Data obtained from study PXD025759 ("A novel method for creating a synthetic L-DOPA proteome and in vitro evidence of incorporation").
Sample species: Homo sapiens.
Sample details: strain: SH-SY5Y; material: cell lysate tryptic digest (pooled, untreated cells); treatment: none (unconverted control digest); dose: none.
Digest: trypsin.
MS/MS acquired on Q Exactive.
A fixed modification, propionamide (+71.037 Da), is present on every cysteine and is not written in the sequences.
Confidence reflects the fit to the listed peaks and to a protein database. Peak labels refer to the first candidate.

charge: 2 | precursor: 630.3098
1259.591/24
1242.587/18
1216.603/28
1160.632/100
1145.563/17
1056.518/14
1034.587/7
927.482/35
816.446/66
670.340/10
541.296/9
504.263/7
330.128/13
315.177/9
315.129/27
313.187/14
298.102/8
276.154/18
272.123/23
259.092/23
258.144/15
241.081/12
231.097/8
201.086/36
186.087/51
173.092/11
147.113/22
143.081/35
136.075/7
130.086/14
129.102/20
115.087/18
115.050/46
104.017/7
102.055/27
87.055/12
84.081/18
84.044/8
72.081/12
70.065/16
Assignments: imm. P (70.065); imm. V (72.081); imm. E-H2O (84.044); imm. K-NH3 (84.081); a1+ (87.055); imm. E (102.055); b1+ (115.050); y1-H2O+ (129.102); y1-NH3+ (130.086); y1+ (147.113); int. AE-CO (173.092); b2+ (186.087); int. AE (201.086); int. EE-CO (231.097); int. EE-H2O (241.081); y2-H2O+ (258.144); int. EE (259.092); y2+ (276.154); int. PSK (313.187); b3+ (315.129); int. AEE (330.128); y4+ (504.263); int. PSKVE (541.296); int. PSKVEE (670.340); y7+ (816.446); y8-H2O+ (927.482); y9-H2O+ (1056.518); y10+ (1145.563)
Likeliest peptide: [Carbamyl]-AAEEPSKVEEK
Match probability: 80%
Lower-ranked matches: anything else [20%]
Neutral mass: 1258.605 Da